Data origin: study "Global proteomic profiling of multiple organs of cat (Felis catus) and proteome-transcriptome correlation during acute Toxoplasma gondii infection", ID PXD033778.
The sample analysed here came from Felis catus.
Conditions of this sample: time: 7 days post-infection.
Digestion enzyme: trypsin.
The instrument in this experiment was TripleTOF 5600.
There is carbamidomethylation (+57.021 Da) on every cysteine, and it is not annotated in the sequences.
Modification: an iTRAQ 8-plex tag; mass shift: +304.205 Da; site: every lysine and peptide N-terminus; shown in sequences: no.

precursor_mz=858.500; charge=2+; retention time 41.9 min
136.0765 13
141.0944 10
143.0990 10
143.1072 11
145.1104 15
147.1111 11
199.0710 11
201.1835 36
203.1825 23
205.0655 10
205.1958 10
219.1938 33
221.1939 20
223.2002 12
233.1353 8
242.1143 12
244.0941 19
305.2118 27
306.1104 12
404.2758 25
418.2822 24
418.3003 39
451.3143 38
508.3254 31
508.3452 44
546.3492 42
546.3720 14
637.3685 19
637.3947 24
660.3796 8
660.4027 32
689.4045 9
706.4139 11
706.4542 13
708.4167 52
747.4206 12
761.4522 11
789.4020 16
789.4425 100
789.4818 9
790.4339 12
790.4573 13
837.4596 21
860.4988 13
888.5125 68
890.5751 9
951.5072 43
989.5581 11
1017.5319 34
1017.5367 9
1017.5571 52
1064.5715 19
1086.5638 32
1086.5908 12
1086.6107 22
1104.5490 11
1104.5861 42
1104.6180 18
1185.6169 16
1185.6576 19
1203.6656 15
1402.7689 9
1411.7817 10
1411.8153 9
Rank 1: VVEDIEYLK (70%)
Measured neutral mass: 1714.985 Da
Identified fragments:
136.0765 13 imm(Y)
141.0944 10 ?
143.0990 10 ?
143.1072 11 ?
145.1104 15 ?
147.1111 11 ?
199.0710 11 ?
201.1835 36 ?
203.1825 23 ?
205.0655 10 ?
205.1958 10 ?
219.1938 33 ?
221.1939 20 ?
223.2002 12 ?
233.1353 8 ?
242.1143 12 ?
244.0941 19 ?
305.2118 27 tag ion
306.1104 12 ?
404.2758 25 b1
418.2822 24 ?
418.3003 39 ?
451.3143 38 y1
508.3254 31 ?
508.3452 44 ?
546.3492 42 ?
546.3720 14 ?
637.3685 19 ?
637.3947 24 ?
660.3796 8 ?
660.4027 32 ?
689.4045 9 ?
706.4139 11 ?
706.4542 13 ?
708.4167 52 ?
747.4206 12 b4
761.4522 11 ?
789.4020 16 ?
789.4425 100 ?
789.4818 9 ?
790.4339 12 ?
790.4573 13 ?
837.4596 21 ?
860.4988 13 b5
888.5125 68 ?
890.5751 9 ?
951.5072 43 ?
989.5581 11 b6
1017.5319 34 ?
1017.5367 9 ?
1017.5571 52 ?
1064.5715 19 ?
1086.5638 32 ?
1086.5908 12 ?
1086.6107 22 ?
1104.5490 11 ?
1104.5861 42 ?
1104.6180 18 ?
1185.6169 16 ?
1185.6576 19 ?
1203.6656 15 ?
1402.7689 9 ?
1411.7817 10 ?
1411.8153 9 ?